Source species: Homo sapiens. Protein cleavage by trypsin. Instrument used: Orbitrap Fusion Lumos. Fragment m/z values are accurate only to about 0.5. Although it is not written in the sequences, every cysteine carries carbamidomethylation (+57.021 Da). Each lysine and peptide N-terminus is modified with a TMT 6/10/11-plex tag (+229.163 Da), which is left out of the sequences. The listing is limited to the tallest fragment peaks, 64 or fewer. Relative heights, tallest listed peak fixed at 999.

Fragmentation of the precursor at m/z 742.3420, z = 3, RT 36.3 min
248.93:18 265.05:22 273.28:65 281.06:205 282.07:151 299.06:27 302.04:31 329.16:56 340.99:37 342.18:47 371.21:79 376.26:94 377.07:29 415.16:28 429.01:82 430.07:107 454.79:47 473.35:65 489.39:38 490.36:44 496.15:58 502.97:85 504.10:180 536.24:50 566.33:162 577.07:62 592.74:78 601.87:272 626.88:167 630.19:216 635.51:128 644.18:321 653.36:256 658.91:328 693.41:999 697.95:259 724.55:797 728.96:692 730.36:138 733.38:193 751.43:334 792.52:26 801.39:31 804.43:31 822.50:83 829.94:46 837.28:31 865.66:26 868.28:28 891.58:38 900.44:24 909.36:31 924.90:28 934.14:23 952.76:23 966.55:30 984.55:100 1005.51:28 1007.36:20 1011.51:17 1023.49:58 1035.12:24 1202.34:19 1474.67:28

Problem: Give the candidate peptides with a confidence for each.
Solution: ISDYFEFAGGSAPGTS(ph)PGR
Certainty: confident
Alternative assignments: none in contention

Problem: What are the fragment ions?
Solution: 329.16 = y3 +PGR, 496.15 = y4 +S(ph), 751.43 = y7 +PGT, 376.26 = y7^2, 822.50 = y8 +A, 909.36 = y9 +S, 1023.49 = y11 +GG, 984.55 = b6, 566.33 = b7^2 +F, 601.87 = b8^2 +A, 630.19 = b9^2 +G, 658.91 = b10^2 +G, 1474.67 = b12 +SA, 865.66 = b15^2 +PGT, 653.36 = y7-H3PO4, 733.38 = y7-H2O, 724.55 = y8-H3PO4, 804.43 = y8-H2O, 1005.51 = y11-H2O, 693.41 = b11-H2O^2, 728.96 = b12-H2O^2